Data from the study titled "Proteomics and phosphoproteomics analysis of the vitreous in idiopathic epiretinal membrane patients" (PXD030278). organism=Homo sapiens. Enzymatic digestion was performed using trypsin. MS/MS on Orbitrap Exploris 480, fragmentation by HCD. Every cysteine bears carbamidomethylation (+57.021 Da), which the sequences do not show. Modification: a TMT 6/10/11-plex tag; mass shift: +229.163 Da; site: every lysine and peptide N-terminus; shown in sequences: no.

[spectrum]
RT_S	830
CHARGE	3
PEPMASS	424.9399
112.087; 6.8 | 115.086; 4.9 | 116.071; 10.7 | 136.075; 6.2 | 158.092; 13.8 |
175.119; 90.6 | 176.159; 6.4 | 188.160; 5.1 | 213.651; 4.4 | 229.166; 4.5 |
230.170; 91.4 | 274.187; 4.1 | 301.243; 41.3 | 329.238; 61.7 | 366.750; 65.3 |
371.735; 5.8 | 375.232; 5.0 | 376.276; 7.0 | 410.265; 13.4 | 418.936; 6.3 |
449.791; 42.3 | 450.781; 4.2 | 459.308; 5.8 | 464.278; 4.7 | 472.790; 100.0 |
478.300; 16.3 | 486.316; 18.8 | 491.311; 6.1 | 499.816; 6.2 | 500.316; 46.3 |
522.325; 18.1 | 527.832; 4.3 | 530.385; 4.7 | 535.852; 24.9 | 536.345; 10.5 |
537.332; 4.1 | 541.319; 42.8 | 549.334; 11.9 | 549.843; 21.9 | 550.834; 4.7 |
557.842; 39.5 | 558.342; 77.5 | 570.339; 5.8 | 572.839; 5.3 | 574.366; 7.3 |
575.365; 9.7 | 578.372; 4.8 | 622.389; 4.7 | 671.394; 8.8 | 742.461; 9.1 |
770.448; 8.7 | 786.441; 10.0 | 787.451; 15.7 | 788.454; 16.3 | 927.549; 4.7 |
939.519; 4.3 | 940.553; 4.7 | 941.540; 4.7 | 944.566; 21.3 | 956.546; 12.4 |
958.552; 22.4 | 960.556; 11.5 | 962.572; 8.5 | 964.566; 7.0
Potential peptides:
1. VPDKTVR (prob. 95%)
Monoisotopic mass: 1271.7967 Da | Intensity explained: 56% | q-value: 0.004 | Species: Homo sapiens | Precursor neutral mass: 1271.798 Da | Peptide ends: one end was not made by the enzyme
Peak annotations:
112.09,imm R-17
158.09,y1-17
175.12,y1
230.17,cleaved tag
274.19,y2
301.24,a1
329.24,b1
366.75,y4^2+
375.23,y3
418.94,precursor-18^3+
449.79,b4^2+
464.28,y6-17^2+
472.79,y6^2+
491.31,b5-18^2+
500.32,b5^2+
541.32,b3
671.39,internal PDKT
927.55,y6-17
944.57,y6